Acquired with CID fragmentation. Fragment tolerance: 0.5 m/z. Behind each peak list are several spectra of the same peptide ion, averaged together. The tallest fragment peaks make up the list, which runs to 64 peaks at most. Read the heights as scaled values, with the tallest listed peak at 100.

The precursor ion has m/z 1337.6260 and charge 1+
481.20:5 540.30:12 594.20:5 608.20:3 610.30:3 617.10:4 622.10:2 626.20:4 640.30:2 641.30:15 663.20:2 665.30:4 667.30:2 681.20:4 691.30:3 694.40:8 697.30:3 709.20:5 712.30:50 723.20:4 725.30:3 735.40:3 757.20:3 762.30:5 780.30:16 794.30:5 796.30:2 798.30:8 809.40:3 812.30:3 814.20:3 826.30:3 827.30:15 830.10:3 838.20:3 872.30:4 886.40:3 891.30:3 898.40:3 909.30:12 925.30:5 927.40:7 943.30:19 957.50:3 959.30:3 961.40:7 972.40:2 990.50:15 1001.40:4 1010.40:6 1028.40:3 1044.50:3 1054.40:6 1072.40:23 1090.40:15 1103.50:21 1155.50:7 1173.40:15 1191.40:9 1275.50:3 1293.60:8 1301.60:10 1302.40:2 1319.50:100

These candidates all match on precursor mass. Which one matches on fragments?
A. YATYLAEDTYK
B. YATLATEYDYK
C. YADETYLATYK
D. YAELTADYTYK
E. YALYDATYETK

Answer E: YALYDATYETK.

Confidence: 99%
Assigned peaks:
parent-H2O	1319.50
y6	712.30
b9-H2O	1072.40
y9	1103.50
b8-H2O	943.30
b7-H2O	780.30
y7	827.30
b10-H2O	1173.40
y8	990.50
b9	1090.40
y5	641.30
y4	540.30
b10	1191.40